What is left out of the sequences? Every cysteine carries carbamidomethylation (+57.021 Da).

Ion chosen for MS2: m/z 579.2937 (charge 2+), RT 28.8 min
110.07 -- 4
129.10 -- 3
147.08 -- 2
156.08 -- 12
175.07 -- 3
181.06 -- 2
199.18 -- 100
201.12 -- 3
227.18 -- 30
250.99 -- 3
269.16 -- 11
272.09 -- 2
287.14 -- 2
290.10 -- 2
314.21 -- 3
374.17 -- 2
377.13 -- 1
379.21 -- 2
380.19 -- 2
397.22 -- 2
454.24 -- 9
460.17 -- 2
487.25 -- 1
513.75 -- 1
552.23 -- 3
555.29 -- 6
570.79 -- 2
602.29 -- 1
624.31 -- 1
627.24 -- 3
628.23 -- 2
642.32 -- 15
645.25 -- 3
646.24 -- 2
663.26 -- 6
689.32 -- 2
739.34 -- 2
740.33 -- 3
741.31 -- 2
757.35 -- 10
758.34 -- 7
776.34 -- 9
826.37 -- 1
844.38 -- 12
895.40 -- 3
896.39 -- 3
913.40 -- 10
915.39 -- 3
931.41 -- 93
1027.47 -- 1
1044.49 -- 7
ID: IISSDSTGQLH
Reliability: 0.99
Monoisotopic mass: 1156.5724 Da; Share of listed intensity explained: 86%; Bond coverage: 10 of 10; Source protein: Diphthine methyltransferase (DPH7, Q9BTV6); Location: 164-174; Residues the ladder does not order: none
Matched peaks: 156.08 [y1], 269.16 [y2], 397.22 [y3], 454.24 [y4], 555.29 [y5], 642.32 [y6], 757.35 [y7], 844.38 [y8], 931.41 [y9], 1044.49 [y10], 227.18 [b2], 314.21 [b3], 379.21 [y3-H2O], 380.19 [y3-NH3], 624.31 [y6-H2O], 739.34 [y7-H2O], 740.33 [y7-NH3], 826.37 [y8-H2O], 913.40 [y9-H2O], 1027.47 [y10-NH3], 513.75 [y10-H2O++], 199.18 [a2], 147.08 [internal SS-CO], 175.07 [internal SS], 201.12 [internal IS], 272.09 [internal SSD-H2O], 287.14 [internal TGQ], 290.10 [internal SSD], 374.17 [internal STGQ], 377.13 [internal SSDS], 110.07 [imm. H]

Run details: Sample organism: Homo sapiens. The technique used to fragment the peptides was HCD.